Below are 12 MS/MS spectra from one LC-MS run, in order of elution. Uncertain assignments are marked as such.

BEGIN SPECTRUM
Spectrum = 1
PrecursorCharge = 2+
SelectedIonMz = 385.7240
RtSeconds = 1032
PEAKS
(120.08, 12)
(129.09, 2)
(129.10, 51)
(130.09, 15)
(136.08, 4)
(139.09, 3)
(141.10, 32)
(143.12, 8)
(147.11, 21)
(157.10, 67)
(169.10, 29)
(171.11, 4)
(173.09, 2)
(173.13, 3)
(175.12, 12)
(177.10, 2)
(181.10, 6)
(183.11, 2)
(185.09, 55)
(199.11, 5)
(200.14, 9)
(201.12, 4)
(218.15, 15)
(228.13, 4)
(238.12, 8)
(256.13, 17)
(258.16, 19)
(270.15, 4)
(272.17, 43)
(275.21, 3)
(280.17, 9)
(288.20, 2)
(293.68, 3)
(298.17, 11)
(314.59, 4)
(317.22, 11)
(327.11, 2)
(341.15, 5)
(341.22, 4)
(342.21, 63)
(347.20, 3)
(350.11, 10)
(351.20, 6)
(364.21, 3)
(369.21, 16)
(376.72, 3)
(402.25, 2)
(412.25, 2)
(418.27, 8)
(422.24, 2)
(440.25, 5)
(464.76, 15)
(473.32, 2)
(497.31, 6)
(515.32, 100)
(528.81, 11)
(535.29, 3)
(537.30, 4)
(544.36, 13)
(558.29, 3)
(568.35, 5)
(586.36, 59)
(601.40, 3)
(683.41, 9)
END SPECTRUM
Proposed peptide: SPAPTVAK
Confidence in the match: 0.99
PTMs: none | Cleavages seen: 7 of 7 | Stretches of unproven order: none
Ions assigned: y1-18 at 129.10, y1-17 at 130.09, int. PA-28 at 141.10, int. VA-28 at 143.12, y1 at 147.11, a2 at 157.10, int. PA at 169.10, int. VA at 171.11, int. PT-18 at 181.10, b2 at 185.09, int. PT at 199.11, y2-18 at 200.14, y2-17 at 201.12, y2 at 218.15, a3 at 228.13, b3-18 at 238.12, b3 at 256.13, y5(2+) at 258.16, int. APT at 270.15, int. PTV-18 at 280.17, y6(2+) at 293.68, int. PTV at 298.17, y3 at 317.22, y7(2+) at 342.21, int. APTV at 369.21, precursor-18(2+) at 376.72, y4 at 418.27, y5-18 at 497.31, y5 at 515.32, b6-18 at 535.29, int. PAPTVA at 537.30, y6-18 at 568.35, y6 at 586.36, y7 at 683.41

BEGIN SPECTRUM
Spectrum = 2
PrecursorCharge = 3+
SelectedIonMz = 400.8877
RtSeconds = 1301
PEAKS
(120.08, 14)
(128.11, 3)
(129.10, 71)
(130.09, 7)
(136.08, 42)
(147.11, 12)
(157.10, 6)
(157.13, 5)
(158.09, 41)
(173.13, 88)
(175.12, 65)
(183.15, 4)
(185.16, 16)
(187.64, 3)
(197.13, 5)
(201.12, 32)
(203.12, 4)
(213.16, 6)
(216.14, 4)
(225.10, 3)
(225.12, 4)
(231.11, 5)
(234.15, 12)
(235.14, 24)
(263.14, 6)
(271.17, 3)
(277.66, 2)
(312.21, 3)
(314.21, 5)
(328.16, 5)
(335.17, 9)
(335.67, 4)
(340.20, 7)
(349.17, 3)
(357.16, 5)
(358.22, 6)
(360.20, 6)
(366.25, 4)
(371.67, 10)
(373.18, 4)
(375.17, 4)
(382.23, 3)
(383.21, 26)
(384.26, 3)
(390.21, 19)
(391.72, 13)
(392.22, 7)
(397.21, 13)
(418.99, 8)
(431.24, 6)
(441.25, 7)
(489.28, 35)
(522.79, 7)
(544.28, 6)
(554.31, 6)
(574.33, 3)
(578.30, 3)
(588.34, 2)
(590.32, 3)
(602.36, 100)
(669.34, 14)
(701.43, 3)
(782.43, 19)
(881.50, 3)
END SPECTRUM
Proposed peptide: GVYVLN[+0.9840]NKHR
Confidence in the match: 0.98
PTMs: deamidation on N6 | Cleavages seen: 6 of 9 | Stretches of unproven order: G1-V2, N7-H9
Ions assigned: a2 at 129.10, Imm-Y at 136.08, b2 at 157.10, y1-17 at 158.09, y1 at 175.12, y4(2+) at 277.66, y5(2+) at 335.17, y6(2+) at 391.72, y7(2+) at 441.25, y8(2+) at 522.79, y4 at 554.31, y5 at 669.34, y6 at 782.43, y7 at 881.50

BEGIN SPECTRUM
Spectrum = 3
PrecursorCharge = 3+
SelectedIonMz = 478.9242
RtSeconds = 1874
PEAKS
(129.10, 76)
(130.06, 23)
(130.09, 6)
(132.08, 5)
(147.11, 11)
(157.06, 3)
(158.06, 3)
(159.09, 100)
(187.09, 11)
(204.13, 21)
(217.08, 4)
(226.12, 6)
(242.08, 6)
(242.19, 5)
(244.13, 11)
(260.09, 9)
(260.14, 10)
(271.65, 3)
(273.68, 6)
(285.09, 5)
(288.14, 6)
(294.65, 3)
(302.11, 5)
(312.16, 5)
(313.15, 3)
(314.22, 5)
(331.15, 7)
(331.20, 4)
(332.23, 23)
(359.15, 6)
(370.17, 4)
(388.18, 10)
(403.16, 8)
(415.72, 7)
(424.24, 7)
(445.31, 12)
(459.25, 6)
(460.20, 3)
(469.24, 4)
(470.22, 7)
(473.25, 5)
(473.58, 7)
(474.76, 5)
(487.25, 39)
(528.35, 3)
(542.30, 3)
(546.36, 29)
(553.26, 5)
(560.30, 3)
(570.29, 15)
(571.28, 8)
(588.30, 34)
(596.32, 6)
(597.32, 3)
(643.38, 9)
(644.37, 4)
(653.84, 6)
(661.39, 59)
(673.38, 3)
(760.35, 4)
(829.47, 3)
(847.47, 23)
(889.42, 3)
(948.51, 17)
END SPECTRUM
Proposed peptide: KN[+0.9840]SGVTWDTLKGK
Confidence in the match: 0.99
PTMs: deamidation on N2 | Cleavages seen: 11 of 12 | Stretches of unproven order: S3-G4
Ions assigned: y1-18 at 129.10, y1-17 at 130.09, y1 at 147.11, Imm-W at 159.09, y2 at 204.13, int. DT at 217.08, b2-18 at 226.12, int. N[+0.9840]SG-18 at 242.08, int. LK at 242.19, b2 at 244.13, int. N[+0.9840]SG at 260.09, int. TW-28 at 260.14, y5(2+) at 273.68, int. TW at 288.14, b6(2+) at 294.65, int. WD at 302.11, b3-18 at 313.15, y3-18 at 314.22, y6(2+) at 331.20, y3 at 332.23, int. N[+0.9840]SGV at 359.15, b4-18 at 370.17, b4 at 388.18, int. TWD at 403.16, y7-17(2+) at 415.72, y7(2+) at 424.24, y4 at 445.31, a5 at 459.25, b5-18 at 469.24, b5-17 at 470.22, precursor-17(3+) at 473.25, precursor-17(3+)+i at 473.58, y8(2+) at 474.76, b5 at 487.25, y5-18 at 528.35, y5 at 546.36, b6-18 at 570.29, b6-17 at 571.28, b6 at 588.30, y11(2+) at 596.32, y6-18 at 643.38, y6-17 at 644.37, y12(2+) at 653.84, y6 at 661.39, y7-18 at 829.47, y7 at 847.47, b8 at 889.42, y8 at 948.51

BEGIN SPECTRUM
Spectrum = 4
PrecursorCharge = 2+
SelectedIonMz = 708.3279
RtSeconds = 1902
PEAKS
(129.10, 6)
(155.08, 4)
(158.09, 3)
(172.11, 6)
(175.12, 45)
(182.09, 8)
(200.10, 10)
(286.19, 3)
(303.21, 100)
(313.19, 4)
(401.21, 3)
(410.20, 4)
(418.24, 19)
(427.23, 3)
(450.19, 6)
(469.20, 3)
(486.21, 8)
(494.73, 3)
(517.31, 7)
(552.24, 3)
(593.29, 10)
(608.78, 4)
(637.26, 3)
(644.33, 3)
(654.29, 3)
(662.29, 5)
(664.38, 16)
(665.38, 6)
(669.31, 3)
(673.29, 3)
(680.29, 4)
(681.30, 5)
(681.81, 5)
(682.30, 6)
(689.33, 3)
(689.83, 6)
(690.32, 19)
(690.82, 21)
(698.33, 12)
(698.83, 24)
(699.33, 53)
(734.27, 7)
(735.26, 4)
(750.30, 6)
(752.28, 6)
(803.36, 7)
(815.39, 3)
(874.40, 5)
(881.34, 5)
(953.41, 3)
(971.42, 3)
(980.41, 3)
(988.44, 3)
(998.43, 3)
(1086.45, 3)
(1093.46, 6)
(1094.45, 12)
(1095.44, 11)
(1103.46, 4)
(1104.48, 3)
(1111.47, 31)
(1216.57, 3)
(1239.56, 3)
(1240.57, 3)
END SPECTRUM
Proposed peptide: unassigned

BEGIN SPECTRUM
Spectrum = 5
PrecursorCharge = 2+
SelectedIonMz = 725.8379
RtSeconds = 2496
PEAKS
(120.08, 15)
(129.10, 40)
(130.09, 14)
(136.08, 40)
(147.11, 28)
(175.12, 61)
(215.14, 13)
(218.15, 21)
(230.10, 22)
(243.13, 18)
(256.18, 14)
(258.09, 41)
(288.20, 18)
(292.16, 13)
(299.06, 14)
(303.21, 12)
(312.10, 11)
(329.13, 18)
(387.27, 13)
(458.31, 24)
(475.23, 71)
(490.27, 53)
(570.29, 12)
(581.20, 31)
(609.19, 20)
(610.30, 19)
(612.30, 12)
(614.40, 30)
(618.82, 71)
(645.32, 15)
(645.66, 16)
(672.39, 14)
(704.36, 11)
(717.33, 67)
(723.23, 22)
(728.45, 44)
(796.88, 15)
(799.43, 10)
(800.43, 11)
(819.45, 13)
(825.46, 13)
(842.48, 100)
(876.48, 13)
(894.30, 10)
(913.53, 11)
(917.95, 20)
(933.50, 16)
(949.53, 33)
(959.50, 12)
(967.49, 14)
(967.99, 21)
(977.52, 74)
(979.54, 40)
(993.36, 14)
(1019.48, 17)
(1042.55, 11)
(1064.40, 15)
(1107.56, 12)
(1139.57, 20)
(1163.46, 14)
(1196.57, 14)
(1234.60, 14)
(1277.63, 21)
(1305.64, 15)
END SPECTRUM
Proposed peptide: no peptide assigned

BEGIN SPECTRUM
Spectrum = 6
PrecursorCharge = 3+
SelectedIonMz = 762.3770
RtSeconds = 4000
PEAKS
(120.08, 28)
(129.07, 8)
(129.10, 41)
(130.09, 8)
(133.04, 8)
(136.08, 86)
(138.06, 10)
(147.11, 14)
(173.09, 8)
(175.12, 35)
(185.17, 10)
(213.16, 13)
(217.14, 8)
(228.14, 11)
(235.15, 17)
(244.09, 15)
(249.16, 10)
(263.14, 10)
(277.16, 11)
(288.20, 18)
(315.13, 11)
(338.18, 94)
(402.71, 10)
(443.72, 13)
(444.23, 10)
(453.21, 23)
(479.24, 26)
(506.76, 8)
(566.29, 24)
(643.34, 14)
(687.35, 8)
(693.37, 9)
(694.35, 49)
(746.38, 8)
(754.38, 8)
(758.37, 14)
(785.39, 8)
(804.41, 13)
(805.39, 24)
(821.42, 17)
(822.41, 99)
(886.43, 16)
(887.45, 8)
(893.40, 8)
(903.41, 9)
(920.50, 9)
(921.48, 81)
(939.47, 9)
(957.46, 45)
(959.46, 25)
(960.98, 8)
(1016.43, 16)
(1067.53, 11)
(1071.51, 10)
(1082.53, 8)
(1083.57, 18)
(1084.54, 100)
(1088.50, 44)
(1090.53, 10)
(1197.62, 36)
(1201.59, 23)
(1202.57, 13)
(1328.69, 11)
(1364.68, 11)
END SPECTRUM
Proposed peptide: ATKENVDQAMIYVQQIN[+0.9840]YR
Confidence in the match: 0.99
PTMs: deamidation on N17 | Cleavages seen: 14 of 18 | Stretches of unproven order: A1-T2, K3-V6
Ions assigned: Imm-Y at 136.08, b2 at 173.09, y1 at 175.12, int. VQ at 228.14, int. EN at 244.09, int. IY-28 at 249.16, int. IY at 277.16, y2 at 338.18, b8(2+) at 443.72, int. QAMI at 444.23, y3 at 453.21, b9(2+) at 479.24, y4 at 566.29, b6 at 643.34, y5 at 694.35, b7 at 758.37, y6 at 822.41, b8 at 886.43, y7 at 921.48, b9 at 957.46, y8 at 1084.54, b10 at 1088.50, y9 at 1197.62, b11 at 1201.59

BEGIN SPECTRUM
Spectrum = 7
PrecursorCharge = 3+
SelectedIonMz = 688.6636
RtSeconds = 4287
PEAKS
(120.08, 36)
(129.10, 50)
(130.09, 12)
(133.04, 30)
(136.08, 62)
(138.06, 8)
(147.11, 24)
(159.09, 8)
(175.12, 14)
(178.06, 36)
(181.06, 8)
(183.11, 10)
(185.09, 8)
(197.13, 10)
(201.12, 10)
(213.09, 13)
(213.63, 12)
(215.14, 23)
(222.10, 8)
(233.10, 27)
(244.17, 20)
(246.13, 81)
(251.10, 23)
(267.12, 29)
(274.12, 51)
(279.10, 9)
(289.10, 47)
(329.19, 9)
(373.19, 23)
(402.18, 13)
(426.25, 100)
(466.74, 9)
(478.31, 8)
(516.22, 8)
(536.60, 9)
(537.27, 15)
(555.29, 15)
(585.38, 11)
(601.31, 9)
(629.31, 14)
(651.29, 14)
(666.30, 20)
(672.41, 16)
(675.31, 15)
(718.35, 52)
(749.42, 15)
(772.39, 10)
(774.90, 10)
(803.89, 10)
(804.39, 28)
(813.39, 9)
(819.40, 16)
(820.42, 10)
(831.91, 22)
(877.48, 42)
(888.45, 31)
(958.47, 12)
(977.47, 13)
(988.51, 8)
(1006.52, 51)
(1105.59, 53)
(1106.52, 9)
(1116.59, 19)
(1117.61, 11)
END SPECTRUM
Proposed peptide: no reliable match

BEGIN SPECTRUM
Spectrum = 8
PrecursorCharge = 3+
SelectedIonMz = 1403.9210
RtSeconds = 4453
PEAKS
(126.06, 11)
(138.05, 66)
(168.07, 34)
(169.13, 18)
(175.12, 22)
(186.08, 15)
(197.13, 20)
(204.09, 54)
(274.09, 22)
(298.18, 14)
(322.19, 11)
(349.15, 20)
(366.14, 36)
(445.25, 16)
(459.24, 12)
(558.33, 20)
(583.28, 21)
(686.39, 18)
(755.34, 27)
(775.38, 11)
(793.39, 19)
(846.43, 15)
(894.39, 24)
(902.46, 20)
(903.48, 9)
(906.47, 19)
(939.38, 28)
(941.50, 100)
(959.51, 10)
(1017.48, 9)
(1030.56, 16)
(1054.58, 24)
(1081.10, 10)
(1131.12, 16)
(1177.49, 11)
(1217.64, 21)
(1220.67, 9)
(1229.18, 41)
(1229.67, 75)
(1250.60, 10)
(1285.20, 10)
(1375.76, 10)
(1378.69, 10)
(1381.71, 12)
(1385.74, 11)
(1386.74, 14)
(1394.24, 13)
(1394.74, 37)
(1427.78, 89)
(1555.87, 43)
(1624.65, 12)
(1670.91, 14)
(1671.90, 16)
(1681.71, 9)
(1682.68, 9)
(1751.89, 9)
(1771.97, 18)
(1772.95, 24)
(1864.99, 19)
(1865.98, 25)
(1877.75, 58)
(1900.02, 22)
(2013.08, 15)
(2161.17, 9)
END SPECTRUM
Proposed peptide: WEYC[+57.0215]RVPTC[+57.0215]EN[+0.9840]GAGPDEPVIPTEEEDC[+57.0215]YVGDGTSYR picked at isotope +1
Confidence in the match: 0.60
Ions assigned: y1 at 175.12, y5 at 583.28, y7 at 755.34, b6 at 894.39, y16(2+) at 939.38, y9 at 1017.48, y10 at 1177.49, b13 at 1624.65, y16 at 1877.75

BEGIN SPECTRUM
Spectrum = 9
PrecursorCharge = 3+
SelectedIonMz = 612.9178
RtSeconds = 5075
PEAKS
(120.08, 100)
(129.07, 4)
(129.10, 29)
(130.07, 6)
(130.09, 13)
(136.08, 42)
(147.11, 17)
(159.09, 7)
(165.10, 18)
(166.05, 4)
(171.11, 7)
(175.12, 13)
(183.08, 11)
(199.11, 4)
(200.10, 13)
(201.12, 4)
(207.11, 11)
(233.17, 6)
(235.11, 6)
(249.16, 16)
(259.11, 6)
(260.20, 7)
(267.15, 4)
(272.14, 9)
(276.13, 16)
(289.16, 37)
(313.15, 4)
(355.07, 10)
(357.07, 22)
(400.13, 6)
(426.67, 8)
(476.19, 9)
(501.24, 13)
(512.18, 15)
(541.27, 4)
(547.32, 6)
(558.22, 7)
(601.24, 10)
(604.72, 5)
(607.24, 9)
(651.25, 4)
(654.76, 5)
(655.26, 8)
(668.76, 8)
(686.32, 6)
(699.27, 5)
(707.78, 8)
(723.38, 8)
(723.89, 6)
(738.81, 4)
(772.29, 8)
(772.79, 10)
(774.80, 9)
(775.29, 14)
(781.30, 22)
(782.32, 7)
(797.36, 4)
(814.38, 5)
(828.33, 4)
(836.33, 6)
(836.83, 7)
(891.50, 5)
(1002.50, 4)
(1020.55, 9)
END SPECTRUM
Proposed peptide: FQFNFWDQGQPDNR plus a calcium ion in place of two protons (+37.947 Da), site not determined
Confidence in the match: 0.90
Ions assigned: Imm-F at 120.08, Imm-W at 159.09, y1 at 175.12, b2-17 at 259.11, y2-17 at 272.14, b2 at 276.13, y2 at 289.16, y4 at 501.24, precursor-17(3+) at 607.24, y6 at 686.32, y11-17(2+) at 699.27, y11(2+) at 707.78, y12-17(2+) at 772.79, y7-17 at 797.36, y7 at 814.38, y13-18(2+) at 836.33, y13-17(2+) at 836.83

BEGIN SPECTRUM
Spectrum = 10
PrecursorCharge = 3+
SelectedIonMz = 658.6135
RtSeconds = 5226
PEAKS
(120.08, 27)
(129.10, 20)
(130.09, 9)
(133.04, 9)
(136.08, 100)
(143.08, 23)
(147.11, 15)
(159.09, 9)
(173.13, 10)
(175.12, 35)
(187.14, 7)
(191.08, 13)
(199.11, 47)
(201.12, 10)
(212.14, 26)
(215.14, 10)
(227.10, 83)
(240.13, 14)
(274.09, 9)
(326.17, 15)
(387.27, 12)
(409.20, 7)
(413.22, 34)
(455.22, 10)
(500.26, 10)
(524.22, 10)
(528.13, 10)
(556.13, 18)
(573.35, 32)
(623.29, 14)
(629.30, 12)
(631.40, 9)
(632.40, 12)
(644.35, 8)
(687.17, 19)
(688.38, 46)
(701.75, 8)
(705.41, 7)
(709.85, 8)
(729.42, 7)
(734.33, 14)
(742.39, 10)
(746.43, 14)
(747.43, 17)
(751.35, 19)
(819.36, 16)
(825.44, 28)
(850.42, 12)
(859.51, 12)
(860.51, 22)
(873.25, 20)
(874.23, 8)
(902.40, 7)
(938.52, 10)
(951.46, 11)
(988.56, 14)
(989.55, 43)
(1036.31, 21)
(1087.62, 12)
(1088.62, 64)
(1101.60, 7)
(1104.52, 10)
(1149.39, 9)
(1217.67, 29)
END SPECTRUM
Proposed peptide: C[+39.9949]DC[+57.0215]HMWYLHDWVLR
Confidence in the match: 0.70
Ions assigned: Imm-C(cam) at 133.04, Imm-Y at 136.08, Imm-W at 159.09, y1 at 175.12, y3 at 387.27, y6(2+) at 413.22, a4 at 528.13, b4 at 556.13, y4 at 573.35, b5 at 687.17, y5 at 688.38, y10(2+) at 709.85, y6 at 825.44, b6 at 873.25, y7 at 938.52, b7 at 1036.31, b8 at 1149.39

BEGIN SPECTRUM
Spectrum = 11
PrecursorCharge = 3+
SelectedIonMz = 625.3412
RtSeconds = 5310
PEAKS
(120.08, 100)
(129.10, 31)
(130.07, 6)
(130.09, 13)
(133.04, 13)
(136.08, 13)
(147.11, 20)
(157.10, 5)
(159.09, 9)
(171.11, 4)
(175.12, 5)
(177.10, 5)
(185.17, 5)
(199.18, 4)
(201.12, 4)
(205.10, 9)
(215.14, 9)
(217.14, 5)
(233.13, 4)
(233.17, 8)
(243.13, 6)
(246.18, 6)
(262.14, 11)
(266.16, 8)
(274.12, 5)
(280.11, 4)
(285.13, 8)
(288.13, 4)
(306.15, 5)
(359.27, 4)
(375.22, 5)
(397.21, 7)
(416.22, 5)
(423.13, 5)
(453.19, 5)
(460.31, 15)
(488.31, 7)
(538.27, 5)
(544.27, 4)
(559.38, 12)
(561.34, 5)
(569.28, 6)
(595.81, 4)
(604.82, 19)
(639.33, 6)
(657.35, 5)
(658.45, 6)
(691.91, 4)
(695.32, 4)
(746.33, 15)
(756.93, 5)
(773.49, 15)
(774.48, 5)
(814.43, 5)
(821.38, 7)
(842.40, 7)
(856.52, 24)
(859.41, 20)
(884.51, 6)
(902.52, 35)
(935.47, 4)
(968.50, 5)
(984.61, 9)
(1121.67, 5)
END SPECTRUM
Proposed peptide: VKNSN[+0.9840]SDLIEDVVTLVK
Confidence in the match: 0.50
Competing matches: VKN[+0.9840]SNSDLIEDVVTLVK (confidence 0.45)
Ions assigned (top candidate): y1-18 at 129.10, y1-17 at 130.09, y1 at 147.11, y2 at 246.18, y3 at 359.27, y4 at 460.31, b5 at 544.27, y5 at 559.38, y6 at 658.45, b7 at 746.33, y7 at 773.49, b8-17 at 842.40, b8 at 859.41, y8-18 at 884.51, y8 at 902.52

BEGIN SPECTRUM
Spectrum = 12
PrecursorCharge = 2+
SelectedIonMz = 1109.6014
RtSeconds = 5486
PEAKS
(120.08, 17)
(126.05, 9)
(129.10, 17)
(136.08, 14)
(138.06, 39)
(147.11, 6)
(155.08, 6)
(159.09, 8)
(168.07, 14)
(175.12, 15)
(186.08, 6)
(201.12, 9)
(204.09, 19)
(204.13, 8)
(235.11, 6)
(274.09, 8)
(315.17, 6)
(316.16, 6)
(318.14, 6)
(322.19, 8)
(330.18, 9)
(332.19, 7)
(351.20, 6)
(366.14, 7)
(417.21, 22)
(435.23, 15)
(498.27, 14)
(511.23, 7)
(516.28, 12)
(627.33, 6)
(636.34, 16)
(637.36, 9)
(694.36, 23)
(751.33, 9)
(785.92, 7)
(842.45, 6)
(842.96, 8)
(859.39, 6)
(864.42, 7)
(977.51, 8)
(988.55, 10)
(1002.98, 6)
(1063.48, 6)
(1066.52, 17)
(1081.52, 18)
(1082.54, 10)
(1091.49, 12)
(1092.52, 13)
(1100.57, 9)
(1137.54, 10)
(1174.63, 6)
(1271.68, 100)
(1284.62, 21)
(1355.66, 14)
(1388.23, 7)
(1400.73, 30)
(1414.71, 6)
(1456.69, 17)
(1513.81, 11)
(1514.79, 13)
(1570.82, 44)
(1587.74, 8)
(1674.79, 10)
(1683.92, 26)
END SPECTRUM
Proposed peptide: VTFSVLGLEPGEHTLTFTLR picked at isotope +1
Confidence in the match: 0.99
PTMs: none | Cleavages seen: 11 of 19 | Stretches of unproven order: V1-T2, F3-S4, G11-E12, H13-L15, T16-L19
Ions assigned: Imm-F at 120.08, int. PG at 155.08, y1 at 175.12, b2 at 201.12, int. FS at 235.11, b3-18 at 330.18, b4-18 at 417.21, b4 at 435.23, b5-18 at 516.28, y11-18(2+) at 627.33, y11(2+) at 636.34, y5 at 637.36, y14(2+) at 785.92, y15(2+) at 842.45, y15(2+)+i at 842.96, y8 at 988.55, precursor-17(2+) at 1100.57, y10 at 1174.63, y11 at 1271.68, y12 at 1400.73, y13 at 1513.81, y14 at 1570.82, y15 at 1683.92

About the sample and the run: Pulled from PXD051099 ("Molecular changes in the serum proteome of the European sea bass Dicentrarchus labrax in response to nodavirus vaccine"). The sample was prepared from Dicentrarchus labrax. Serum proteins run briefly into SDS-PAGE, excised as a single band, trypsin digested; peptides separated by reverse-phase nanoLC (Vanquish Neo) and analysed label-free on an Orbitrap Exploris 480. Sample details: material: blood serum. Digestion of the proteins employed trypsin. MS instrument: Orbitrap Exploris 480.